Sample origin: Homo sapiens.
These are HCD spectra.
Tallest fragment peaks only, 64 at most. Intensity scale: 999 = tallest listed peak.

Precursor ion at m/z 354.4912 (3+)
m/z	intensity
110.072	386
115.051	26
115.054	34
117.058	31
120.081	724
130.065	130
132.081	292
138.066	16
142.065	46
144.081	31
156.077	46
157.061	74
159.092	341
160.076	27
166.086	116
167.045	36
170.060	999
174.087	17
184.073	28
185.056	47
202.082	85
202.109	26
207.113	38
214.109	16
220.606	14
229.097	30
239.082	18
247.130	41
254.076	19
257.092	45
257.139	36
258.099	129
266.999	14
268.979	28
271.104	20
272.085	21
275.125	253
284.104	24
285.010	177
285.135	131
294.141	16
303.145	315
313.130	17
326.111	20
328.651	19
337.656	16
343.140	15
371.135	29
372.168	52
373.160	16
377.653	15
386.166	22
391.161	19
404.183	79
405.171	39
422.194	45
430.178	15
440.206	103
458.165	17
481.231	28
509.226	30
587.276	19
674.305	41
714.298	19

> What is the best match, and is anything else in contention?
1) WSNSFHHF (confident)

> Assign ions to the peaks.
166.086 -> y1 | 303.145 -> y2 | 440.206 -> y3 | 220.606 -> y3²⁺ | 587.276 -> y4 | 294.141 -> y4²⁺ | 674.305 -> y5 | 337.656 -> y5²⁺ | 285.135 -> y2-H2O | 422.194 -> y3-H2O | 328.651 -> y5-H2O²⁺ | 386.166 -> y6-NH3²⁺ | 371.135 -> b3-NH3 | 458.165 -> b4-NH3 | 372.168 -> SFH internal | 509.226 -> SFHH internal | 110.072 -> imm H | 120.081 -> imm F | 159.092 -> imm W